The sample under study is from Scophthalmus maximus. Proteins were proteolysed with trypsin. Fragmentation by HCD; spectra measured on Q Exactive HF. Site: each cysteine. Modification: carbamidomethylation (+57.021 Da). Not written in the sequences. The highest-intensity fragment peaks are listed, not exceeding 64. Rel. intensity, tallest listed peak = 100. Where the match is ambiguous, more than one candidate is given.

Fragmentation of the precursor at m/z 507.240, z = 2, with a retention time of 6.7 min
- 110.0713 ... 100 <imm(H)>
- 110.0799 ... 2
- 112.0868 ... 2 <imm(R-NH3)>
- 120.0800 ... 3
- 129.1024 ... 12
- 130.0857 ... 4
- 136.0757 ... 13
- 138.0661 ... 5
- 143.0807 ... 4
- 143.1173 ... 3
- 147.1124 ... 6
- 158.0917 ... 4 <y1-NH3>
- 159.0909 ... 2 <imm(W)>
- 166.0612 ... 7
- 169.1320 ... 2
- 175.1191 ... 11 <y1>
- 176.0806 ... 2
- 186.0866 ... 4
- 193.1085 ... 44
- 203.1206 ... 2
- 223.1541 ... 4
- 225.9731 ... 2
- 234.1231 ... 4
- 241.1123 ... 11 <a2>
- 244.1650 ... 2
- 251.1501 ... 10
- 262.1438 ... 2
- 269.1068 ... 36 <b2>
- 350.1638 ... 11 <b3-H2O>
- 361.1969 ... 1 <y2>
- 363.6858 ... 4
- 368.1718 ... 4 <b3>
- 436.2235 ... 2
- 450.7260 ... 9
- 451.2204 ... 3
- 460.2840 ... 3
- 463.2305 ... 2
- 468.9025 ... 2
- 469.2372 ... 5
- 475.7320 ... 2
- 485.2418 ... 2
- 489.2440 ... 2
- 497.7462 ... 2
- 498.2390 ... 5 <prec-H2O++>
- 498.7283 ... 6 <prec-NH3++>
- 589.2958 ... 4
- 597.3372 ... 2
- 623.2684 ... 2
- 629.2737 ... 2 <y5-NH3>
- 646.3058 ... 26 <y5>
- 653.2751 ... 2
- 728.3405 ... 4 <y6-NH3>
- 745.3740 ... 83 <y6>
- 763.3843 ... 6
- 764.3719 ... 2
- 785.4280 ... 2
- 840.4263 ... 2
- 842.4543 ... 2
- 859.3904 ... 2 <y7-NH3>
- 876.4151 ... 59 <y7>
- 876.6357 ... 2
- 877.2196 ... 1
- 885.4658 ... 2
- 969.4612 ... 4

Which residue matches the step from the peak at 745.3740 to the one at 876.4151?
Observed 131.0411, residue mass 131.0405, matched to methionine (M).

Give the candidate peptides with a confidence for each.
HMVGNNWR
Posterior probability: 0.99
Other candidates: n/a

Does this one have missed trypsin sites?
None present.

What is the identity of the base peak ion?
Assignment for m/z 110.0713: imm(H), i.e. the immonium ion of histidine.

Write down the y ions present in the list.
y1, y2, y5, y6 and y7.